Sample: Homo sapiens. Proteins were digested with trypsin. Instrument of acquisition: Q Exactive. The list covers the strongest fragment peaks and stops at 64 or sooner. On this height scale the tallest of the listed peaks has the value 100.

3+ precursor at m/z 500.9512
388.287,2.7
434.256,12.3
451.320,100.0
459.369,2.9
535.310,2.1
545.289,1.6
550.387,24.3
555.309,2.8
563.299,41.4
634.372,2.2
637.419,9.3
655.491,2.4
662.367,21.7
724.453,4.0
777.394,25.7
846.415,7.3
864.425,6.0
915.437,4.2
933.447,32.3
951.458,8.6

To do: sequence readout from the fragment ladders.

A neutral mass of 1499.832 Da follows from the precursor at m/z 500.9512 with charge 3+.

y ladder, read from the C-terminal end, beginning with water plus a proton (19.018):
y1 451.320: +432.302 = K(+304.21)
y2 550.387: +99.067 = V
y3 637.419: +87.032 = S
y4 724.453: +87.034 = S
Intact peptide (MH+) less the final y ion: 776.39 = a gap of unknown composition

b series read N-terminus first; origin at a proton (1.007):
b1 434.256: +433.249 = E with the terminal +304.21
b2 563.299: +129.043 = E
b3 662.367: +99.068 = V
b4 777.394: +115.027 = D
b5 864.425: +87.031 = S
b6 951.458: +87.033 = S
Step from the last b ion to MH+ less water: 531.37 = possibly K(+304.21) + V

The assignment is [TMTpro]-EEVDSSVK[TMTpro], and calculation gives its mass as 1499.833 Da.

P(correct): 0.99
Peak assignments:
- 434.26: b1
- 451.32: y1
- 545.29: b2-H2O
- 550.39: y2
- 563.30: b2
- 634.37: a3
- 637.42: y3
- 662.37: b3
- 724.45: y4
- 777.39: b4
- 846.42: b5-H2O
- 864.43: b5
- 933.45: b6-H2O
- 951.46: b6